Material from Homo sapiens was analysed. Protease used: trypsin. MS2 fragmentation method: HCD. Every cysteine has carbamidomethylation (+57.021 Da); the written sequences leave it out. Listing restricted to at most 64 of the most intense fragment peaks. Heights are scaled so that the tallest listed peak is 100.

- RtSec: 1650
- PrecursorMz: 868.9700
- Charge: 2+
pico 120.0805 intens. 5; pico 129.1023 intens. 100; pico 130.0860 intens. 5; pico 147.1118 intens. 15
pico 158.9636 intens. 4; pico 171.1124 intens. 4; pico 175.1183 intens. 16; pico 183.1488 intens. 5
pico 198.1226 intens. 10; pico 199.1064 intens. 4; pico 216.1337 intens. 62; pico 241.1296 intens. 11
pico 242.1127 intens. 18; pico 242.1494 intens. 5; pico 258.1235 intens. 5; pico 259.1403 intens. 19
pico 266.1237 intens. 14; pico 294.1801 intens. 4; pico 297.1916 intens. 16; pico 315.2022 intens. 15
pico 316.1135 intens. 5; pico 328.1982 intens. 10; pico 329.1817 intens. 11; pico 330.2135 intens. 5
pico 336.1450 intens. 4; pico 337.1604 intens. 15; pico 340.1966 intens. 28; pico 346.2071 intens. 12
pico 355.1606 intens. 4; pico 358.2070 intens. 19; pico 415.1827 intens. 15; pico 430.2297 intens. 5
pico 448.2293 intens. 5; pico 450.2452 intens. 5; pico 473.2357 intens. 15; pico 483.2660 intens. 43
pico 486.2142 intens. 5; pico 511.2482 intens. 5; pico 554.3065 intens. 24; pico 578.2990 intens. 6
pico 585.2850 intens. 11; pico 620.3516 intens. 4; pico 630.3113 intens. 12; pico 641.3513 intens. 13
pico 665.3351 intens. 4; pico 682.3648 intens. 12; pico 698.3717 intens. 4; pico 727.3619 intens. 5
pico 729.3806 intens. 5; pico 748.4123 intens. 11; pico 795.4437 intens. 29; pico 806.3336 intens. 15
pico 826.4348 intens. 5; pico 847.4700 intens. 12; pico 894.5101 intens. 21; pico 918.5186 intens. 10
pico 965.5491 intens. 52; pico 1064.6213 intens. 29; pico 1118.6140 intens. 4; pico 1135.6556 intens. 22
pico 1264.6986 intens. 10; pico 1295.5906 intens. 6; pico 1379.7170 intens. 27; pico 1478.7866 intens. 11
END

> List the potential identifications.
{"(+43.01)-SKVDEAVAVLQAHQAK": "99%"}

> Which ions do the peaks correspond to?
y1-H2O at 129.1023, y9 at 965.5491, y4 at 483.2660, y7 at 795.4437, y10 at 1064.6213, b3-H2O at 340.1966, y13 at 1379.7170, y5 at 554.3065, y11 at 1135.6556, y8 at 894.5101, b2 at 259.1403, b3 at 358.2070, b2-NH3 at 242.1127, y1 at 147.1118, b4 at 473.2357, internal VDEA at 415.1827, internal QAH at 337.1604, internal HQ at 266.1237, y3 at 346.2071, y6 at 682.3648, b2-H2O at 241.1296, y3-NH3 at 329.1817, y14 at 1478.7866, y12 at 1264.6986, y3-H2O at 328.1982, internal LQ at 242.1494, a3 at 330.2135, y1-NH3 at 130.0860, internal DEA at 316.1135, internal LQAH at 450.2452, y11-NH3 at 1118.6140, y6-NH3 at 665.3351, internal AV at 171.1124

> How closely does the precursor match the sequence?
Error +2.2 ppm vs. calculated m/z 868.9681.

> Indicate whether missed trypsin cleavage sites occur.
The number of missed sites is 1: after K2.